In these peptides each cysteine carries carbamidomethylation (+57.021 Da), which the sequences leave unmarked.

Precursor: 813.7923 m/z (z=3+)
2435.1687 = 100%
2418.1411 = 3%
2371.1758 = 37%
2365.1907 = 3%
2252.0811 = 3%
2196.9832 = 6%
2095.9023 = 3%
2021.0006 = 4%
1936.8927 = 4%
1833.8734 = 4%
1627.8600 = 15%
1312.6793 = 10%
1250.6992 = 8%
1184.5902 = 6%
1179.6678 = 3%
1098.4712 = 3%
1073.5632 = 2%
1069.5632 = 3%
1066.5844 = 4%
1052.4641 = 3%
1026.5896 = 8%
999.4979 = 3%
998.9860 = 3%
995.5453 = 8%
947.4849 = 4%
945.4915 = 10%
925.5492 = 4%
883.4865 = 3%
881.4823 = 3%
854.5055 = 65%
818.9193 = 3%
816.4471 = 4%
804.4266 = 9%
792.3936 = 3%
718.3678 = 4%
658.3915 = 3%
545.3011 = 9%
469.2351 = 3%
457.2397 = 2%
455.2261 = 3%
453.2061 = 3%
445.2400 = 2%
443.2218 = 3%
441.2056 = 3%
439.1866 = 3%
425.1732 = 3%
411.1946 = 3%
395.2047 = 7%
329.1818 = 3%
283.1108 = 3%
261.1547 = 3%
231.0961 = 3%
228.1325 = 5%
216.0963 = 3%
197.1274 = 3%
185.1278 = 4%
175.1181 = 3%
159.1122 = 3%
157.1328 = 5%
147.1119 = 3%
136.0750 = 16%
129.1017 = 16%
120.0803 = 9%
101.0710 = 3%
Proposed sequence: ALPLTKVVQNDAYTAPVLPSSVR
Probability: 90%
Molecular formula: C110H183N29O33
Precursor error: +0.7 ppm
Matched intensity: 27%
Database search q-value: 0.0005
Organism: Mus musculus
Measured neutral mass: 2438.355 Da
Annotated peaks: 854.5055 (y8), 136.0750 (Y immonium), 545.3011 (y5), 1026.5896 (y10), 1250.6992 (b12), 157.1328 (a2), 925.5492 (y9), 185.1278 (b2), 175.1181 (y1), 101.0710 (Q immonium), 658.3915 (y6), 1179.6678 (b11)

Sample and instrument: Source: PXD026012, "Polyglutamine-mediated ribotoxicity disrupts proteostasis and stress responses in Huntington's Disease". Species in the dataset: Homo sapiens and Mus musculus. Proteolysis: trypsin. Multiply charged fragments may be listed at their singly charged m/z, since the data were charge-deconvoluted.